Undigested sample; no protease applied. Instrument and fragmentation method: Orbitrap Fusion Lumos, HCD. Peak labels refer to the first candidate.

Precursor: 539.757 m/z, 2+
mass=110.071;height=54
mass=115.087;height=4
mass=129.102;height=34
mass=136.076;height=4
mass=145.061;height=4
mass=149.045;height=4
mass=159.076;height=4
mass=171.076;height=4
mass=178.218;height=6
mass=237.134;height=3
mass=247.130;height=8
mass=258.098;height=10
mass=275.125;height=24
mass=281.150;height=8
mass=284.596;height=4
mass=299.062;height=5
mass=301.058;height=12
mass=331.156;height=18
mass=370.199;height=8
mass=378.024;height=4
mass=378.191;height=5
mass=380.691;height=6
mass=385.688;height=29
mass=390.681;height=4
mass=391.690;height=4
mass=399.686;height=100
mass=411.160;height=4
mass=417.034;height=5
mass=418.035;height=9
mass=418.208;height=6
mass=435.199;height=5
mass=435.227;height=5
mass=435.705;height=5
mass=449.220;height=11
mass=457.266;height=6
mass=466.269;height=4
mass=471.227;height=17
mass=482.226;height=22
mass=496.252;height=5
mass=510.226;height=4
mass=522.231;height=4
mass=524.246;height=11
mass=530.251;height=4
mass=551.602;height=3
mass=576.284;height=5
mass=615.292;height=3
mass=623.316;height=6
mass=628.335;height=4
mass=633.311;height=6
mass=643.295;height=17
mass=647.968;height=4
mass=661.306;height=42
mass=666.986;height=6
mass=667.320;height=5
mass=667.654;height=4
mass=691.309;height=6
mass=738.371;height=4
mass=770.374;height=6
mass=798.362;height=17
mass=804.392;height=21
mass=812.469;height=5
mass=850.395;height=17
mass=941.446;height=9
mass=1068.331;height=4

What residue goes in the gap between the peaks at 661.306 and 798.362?
Observed 137.056, residue mass 137.059, matched to histidine (H).

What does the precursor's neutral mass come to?
The neutral mass is 1077.499 Da, from (m/z − 1.00728) × 2.

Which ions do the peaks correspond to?
110.071 H immonium
136.076 Y immonium
159.076 SA internal
237.134 HV internal
247.130 a2
275.125 b2
281.150 y2
331.156 b6++
370.199 b3-H2O
390.681 b7-H2O++
399.686 b7++
411.160 DSAH internal
418.208 y3
449.220 b8++
471.227 y8++
576.284 y5
633.311 a6
643.295 b6-H2O
661.306 b6
691.309 y6
770.374 a7
798.362 b7
804.392 y7
941.446 y8

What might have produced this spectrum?
HHIDSAHVY, 99%

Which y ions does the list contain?
y2, y3, y5, y6, y7 and y8.

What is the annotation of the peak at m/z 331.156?
The identity of the m/z 331.156 peak is b6++: the first 6 residues (HHIDSA), charge 2+.